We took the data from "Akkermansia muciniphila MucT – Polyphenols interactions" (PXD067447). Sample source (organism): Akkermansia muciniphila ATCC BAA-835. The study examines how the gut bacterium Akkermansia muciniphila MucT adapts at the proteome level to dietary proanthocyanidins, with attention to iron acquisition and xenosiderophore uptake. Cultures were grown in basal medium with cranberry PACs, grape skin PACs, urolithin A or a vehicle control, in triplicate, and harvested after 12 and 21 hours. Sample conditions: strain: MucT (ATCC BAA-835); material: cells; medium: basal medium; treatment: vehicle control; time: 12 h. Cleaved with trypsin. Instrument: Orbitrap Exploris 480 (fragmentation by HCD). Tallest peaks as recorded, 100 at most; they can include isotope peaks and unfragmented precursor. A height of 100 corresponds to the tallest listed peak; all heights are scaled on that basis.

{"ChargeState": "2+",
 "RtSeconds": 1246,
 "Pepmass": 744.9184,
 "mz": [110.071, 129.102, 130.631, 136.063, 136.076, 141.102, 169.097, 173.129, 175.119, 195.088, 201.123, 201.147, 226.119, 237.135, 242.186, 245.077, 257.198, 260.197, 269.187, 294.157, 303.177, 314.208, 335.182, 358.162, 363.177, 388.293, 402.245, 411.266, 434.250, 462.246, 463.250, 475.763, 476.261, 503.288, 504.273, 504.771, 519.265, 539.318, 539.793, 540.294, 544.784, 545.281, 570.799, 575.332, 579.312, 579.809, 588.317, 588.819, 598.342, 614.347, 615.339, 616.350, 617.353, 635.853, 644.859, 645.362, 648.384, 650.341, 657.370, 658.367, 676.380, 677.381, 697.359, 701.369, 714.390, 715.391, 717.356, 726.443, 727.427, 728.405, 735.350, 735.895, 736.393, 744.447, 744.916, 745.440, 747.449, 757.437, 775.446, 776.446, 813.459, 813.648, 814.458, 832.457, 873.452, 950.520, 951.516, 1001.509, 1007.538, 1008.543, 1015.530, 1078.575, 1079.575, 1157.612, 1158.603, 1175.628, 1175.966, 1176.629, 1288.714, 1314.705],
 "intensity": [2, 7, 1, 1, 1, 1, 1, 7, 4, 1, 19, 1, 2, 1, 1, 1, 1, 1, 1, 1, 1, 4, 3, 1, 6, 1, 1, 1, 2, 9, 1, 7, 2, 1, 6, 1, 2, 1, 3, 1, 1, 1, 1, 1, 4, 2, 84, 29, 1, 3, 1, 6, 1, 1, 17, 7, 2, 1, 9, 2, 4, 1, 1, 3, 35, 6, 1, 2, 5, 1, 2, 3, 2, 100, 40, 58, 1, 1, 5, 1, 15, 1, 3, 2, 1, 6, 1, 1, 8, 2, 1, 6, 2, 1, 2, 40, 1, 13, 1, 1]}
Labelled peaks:
588.317  y12++
744.916  precursor++
1175.628  y12
714.390  y7
588.819  y12++ 13C
201.123  b2
644.859  y13++
813.459  y8
1176.629  y12 13C
657.370  y6
462.246  internal PAGHV
1007.538  y10
645.362  y13++ 13C
173.129  a2
475.763  y9++
1078.575  y11
950.520  y9
504.273  y10++
715.391  y7 13C
363.177  internal PAGH
775.446  b8
676.380  b7
314.208  b3
579.312  y12-H2O++
175.119  y1
814.458  y8 13C
539.793  y11++
519.265  internal PAGHVG
1008.543  y10 13C
648.384  a7
579.809  y12-H2O++ 13C
226.119  internal PAG
110.071  H immonium
476.261  y9++ 13C
1079.575  y11 13C
1158.603  y12-NH3
697.359  y7-NH3
1288.714  y13
504.771  y10++ 13C
402.245  y3
747.449  a8
635.853  y13-H2O++
294.157  internal GHV
539.318  b6
540.294  y11++ 13C
169.097  internal PA
951.516  y9 13C
463.250  internal PAGHV 13C
677.381  b7 13C
237.135  internal HV
303.177  y2
776.446  b8 13C
1314.705  b14
195.088  internal GH
141.102  internal PA-CO
503.288  y4
757.437  b8-H2O
1157.612  y12-H2O
Suggested sequence: SLLPAGHVGPGTVQR
Probability correct: 0.99
Modified residues: none; Formula: C65H109N21O19; Mass error: +0.9 ppm; Backbone bonds with an ion: 12 of 14; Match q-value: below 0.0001; Protein: Transposase IS200-like domain-containing protein (Amuc_2050, B2UP89); Residues: 198-212; Taxon: Akkermansia muciniphila; Stretches of unproven order: S1-L2, P10-G11